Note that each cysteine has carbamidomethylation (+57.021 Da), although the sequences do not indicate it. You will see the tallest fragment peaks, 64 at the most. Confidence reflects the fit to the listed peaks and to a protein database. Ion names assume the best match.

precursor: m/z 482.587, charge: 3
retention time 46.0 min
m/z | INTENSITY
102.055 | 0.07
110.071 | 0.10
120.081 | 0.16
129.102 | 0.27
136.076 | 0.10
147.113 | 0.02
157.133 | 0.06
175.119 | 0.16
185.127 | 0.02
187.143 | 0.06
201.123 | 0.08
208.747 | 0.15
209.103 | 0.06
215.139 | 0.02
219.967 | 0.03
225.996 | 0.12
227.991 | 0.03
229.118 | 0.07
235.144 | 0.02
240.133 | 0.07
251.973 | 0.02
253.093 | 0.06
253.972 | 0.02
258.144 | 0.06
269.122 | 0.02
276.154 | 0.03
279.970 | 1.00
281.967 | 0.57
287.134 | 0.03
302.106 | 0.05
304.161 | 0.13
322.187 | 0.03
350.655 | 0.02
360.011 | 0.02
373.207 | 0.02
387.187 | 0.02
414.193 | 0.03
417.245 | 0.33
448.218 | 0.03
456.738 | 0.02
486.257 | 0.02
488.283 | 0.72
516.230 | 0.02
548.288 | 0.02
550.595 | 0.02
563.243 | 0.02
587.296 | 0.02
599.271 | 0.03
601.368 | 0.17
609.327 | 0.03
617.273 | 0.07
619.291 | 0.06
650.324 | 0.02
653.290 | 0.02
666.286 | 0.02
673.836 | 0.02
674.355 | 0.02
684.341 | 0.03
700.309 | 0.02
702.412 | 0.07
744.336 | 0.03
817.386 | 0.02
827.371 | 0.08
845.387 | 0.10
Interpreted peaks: 102.055: E immonium, 175.119: y1, 201.123: a2, 229.118: b2, 287.134: y2-NH3, 304.161: y2, 387.187: int(EKE), 414.193: b7-H2O²⁺, 417.245: y3, 486.257: b4, 488.283: y4, 516.230: int(EKEE), 601.368: y5, 609.327: y10²⁺, 673.836: y11²⁺, 702.412: y6, 744.336: b6, 827.371: b7-H2O, 845.387: b7
Assignment: VEKEEETLALER, near certain
Chemical formula: C61H104N16O24
Calculated mass: 1444.7409 Da
Matched intensity: 37%
Bonds covered: 9 of 11
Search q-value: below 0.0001

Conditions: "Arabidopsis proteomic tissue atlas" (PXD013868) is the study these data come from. The analysed material came from Arabidopsis thaliana. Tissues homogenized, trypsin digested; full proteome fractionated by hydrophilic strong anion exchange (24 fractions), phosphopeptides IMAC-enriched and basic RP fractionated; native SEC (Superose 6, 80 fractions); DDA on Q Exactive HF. Conditions of this sample: strain: Columbia-0; genotype: wild type. Cleaved with trypsin. Run on Q Exactive HF, fragmented with HCD.